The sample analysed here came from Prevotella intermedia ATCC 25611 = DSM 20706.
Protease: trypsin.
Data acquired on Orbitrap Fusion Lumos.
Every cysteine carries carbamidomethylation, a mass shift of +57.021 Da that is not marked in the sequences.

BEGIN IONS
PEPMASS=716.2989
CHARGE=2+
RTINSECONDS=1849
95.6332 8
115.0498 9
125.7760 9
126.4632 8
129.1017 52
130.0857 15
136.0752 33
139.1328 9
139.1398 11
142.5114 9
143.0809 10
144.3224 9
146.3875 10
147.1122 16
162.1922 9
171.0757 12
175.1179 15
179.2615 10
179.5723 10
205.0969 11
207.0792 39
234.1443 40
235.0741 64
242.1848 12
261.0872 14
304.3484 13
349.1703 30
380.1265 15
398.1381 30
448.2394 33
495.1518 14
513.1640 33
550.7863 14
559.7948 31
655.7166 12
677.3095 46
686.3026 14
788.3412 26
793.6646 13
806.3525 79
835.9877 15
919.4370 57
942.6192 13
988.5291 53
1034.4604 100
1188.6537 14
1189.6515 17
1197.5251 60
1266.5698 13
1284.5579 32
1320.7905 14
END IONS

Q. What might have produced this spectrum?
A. M(ox)SYDIENDVDSK (99%)

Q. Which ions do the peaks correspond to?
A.
y1-H2O	129.1017
y1-NH3	130.0857
imm(Y)	136.0752
y1	147.1122
b2-CH4SO	171.0757
a2	207.0792
y2	234.1443
b2	235.0741
y3	349.1703
b3-H2O	380.1265
b3	398.1381
y4	448.2394
b4-H2O	495.1518
b4	513.1640
y6	677.3095
y7-H2O	788.3412
y7	806.3525
y8	919.4370
y9	1034.4604
y10	1197.5251
y11	1284.5579

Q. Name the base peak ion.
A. m/z: 1034.4604 | Ion: y9 | Description: the last 9 residues (DIENDVDSK), charge 1+

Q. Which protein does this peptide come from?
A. TonB-dependent receptor (CTM58_07905, A0A2M8TVP5), residues 135 to 146; the same sequence is also encoded elsewhere (other genes: 8).

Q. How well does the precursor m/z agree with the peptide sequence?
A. Calc. m/z 716.3008, error -2.7 ppm.

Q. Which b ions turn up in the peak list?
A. b2, b3 and b4.